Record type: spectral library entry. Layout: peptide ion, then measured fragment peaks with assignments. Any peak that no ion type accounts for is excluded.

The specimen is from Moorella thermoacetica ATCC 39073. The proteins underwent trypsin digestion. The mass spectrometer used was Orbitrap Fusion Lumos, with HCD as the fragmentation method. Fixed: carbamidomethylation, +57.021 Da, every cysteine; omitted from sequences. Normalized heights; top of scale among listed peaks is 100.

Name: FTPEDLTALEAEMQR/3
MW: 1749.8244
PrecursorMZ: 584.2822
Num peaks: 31
120.081 30 imm. F
157.134 7 internal AL-CO
173.092 7 internal TA
175.119 24 y1
185.128 7 internal AL
197.129 29 internal LT-H2O
199.108 7 internal TP
215.139 9 internal LT
221.129 38 a2
227.103 10 internal PE
243.134 12 internal LE
249.124 23 b2
286.150 7 y2-NH3
303.177 14 y2
342.129 44 internal PED
434.219 37 y3
455.217 18 internal PEDL
556.258 11 internal PEDLT
563.261 43 y4
627.299 22 internal PEDLTA
634.298 98 y5
745.333 19 y6-H2O
763.341 100 y6
786.364 8 b7-H2O
804.380 6 b7
857.405 17 b8-H2O
875.416 10 b8
876.425 35 y7
947.459 24 y8
1048.505 18 y9
1276.616 6 y11
How sure: 0.99

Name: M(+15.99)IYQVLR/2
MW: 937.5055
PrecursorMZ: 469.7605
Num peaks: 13
136.076 51 imm. Y
175.119 35 y1
197.128 8 b2-CH4SO
233.132 58 a2
261.127 8 b2
288.202 11 y2
341.220 17 internal QVL
387.271 13 y3
437.763 14 p-CH4SO++
498.305 8 y4-NH3
515.331 27 y4
678.395 100 y5
791.482 12 y6
How sure: 0.99

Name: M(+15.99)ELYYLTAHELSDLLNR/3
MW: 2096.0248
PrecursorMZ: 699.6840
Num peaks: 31
110.072 30 imm. H
136.076 81 imm. Y
175.119 34 y1
213.087 23 b2-CH4SO
249.091 49 a2
249.159 25 internal LY-CO
259.075 32 b2-H2O
267.109 16 internal HE
277.086 71 b2
277.155 26 internal LY
299.139 25 internal YY-CO
326.172 36 b3-CH4SO
327.134 21 internal YY
390.170 68 b3
515.332 76 y4
548.792 58 y9++
584.310 17 y10++
630.362 17 y5
634.834 34 y11++
682.371 19 y12-H2O++
691.380 40 y12++
717.392 58 y6
772.910 55 y13++
830.474 89 y7
854.439 66 y14++
910.980 36 y15++
959.517 100 y8
1096.577 68 y9
1167.615 43 y10
1268.660 38 y11
1381.750 15 y12
How sure: 0.99

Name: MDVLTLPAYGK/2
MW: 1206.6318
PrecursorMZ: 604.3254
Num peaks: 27
129.102 7 y1-H2O
136.076 13 imm. Y
147.113 6 y1
169.098 10 internal PA
185.165 15 internal VL-CO
187.108 5 y2-NH3
187.144 5 internal LT-CO
197.129 5 internal LT-H2O
204.134 10 y2
213.160 9 internal VL
215.102 4 internal DV
215.139 8 internal LT
219.080 16 a2
247.075 81 b2
318.149 5 a3
328.187 4 internal DVL
332.160 11 internal PAY
346.143 37 b3
367.198 23 y3
389.182 4 internal PAYG
438.236 6 y4
535.288 100 y5
648.372 20 y6
749.421 44 y7
862.505 30 y8
961.574 8 y9
1076.598 8 y10
How sure: 0.99

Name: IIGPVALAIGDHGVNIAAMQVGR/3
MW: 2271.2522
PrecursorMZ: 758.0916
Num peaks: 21
175.119 33 y1
199.181 100 a2
227.177 22 b2
232.140 39 y2
254.150 30 internal GPV
268.164 26 internal IGP
325.187 34 internal GPVA
590.306 17 y5
626.833 29 y12++
661.344 41 y6
712.860 21 y14++
732.383 52 y7
769.394 24 y15++
804.919 45 y16++
845.472 21 y8
896.975 25 y18++
959.509 57 y9
1058.587 20 y10
1115.600 77 y11
1252.656 45 y12
1424.701 56 y14
How sure: 0.99